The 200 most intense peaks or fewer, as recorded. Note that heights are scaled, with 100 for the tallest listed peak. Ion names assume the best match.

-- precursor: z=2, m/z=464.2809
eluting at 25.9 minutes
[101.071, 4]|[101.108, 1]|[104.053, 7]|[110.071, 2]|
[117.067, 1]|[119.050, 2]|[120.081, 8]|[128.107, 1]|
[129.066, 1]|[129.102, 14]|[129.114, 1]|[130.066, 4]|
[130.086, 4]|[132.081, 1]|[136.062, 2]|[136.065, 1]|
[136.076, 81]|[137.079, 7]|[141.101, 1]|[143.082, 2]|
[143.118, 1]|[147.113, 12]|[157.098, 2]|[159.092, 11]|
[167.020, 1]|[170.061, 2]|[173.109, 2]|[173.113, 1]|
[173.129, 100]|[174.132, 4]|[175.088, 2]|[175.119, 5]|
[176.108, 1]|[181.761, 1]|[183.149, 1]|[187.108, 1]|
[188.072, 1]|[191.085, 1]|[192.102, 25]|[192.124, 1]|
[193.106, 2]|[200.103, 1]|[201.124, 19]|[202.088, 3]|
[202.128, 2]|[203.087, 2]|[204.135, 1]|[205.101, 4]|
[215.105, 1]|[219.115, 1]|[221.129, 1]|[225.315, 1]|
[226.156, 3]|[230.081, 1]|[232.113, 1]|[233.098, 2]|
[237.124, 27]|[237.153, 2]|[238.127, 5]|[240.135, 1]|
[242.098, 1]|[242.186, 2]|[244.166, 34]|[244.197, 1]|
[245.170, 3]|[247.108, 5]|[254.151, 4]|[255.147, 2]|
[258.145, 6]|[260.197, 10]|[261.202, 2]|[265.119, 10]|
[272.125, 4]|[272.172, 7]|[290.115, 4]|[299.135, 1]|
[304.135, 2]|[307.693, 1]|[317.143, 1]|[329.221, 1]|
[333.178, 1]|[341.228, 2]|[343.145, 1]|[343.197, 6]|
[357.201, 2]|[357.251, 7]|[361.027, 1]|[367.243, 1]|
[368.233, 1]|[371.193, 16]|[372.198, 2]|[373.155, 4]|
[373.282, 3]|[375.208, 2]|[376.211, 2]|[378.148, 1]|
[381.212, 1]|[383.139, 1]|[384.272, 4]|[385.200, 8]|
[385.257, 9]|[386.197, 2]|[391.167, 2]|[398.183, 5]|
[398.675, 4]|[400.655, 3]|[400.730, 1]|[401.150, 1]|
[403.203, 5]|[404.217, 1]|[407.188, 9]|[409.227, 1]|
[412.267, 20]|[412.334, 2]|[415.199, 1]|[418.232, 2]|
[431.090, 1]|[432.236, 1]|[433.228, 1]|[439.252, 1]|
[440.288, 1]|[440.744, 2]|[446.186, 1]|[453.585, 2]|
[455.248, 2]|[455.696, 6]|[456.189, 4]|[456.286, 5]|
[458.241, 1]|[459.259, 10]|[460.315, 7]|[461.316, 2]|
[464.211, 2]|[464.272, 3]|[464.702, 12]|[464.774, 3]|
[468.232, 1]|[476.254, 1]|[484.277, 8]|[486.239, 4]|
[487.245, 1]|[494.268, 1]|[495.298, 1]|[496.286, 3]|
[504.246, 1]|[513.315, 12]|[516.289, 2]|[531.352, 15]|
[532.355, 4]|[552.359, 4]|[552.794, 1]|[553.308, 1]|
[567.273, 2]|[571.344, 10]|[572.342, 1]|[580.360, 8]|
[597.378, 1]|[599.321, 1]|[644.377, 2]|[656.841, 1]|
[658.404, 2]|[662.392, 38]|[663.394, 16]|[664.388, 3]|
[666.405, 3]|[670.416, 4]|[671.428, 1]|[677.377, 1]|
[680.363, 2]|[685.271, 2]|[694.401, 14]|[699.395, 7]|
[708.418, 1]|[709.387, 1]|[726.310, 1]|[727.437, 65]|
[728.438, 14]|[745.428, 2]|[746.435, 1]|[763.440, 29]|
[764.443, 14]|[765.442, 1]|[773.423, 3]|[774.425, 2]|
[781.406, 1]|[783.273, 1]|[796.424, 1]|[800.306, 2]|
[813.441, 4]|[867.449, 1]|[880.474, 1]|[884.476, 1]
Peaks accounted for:
y(1)	147.113
y(2)	244.166
y(3)	357.251
y(5)	571.344
y(6)	670.416
y(7)	727.437
b(2)	201.124
b(3)	258.145
y(1)-H2O	129.102
y(1)-NH3	130.086
y(2)-H2O	226.156
b(3)-H2O	240.135
b(8)-H2O	763.440
a(2)	173.129
internal GVD	272.125
internal GVDV	371.193
immonium K	101.108
a(2) isotope	174.132
b(2) isotope	202.128
y(2) isotope	245.170
internal GVDV isotope	372.198
y(7) isotope	728.438
b(8)-H2O isotope	764.443
b(8)-H2O 2nd isotope	765.442
Best candidate: SLGVDVLPK
P(correct): 0.99
Chemical formula: C42H74N10O13; Monoisotopic mass: 926.5437 Da; Bonds covered: 6 of 8; Protein: 2-phospho-L-lactate guanylyltransferase (cofC, Q6M101); Position in protein: 202-210; Species: Methanococcus maripaludis; Observed mass: 926.547 Da; Order not fixed by the main ion series: S1-L2, D5-V6
Looks chimeric with: RLAAPANWQLPR/3 at m/z 464.94, with y(1) 175.119, y(2) 272.172, b(3) 341.228, y(3) 385.257, b(4) 412.267, y(4) 513.315, b(6) 580.360, b(7) 694.401, y(5) 699.395, y(6) 813.441, b(8) 880.474, y(7) 884.476

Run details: Species in the dataset: Nitratidesulfovibrio vulgaris str. Hildenborough and Methanococcus maripaludis S2. Sample conditions: treatment: monoculture; material: whole cells; medium: CCMA medium, anaerobic, 37 °C; time: stationary phase. Digestion: trypsin. Acquired on Orbitrap Exploris 480 with HCD.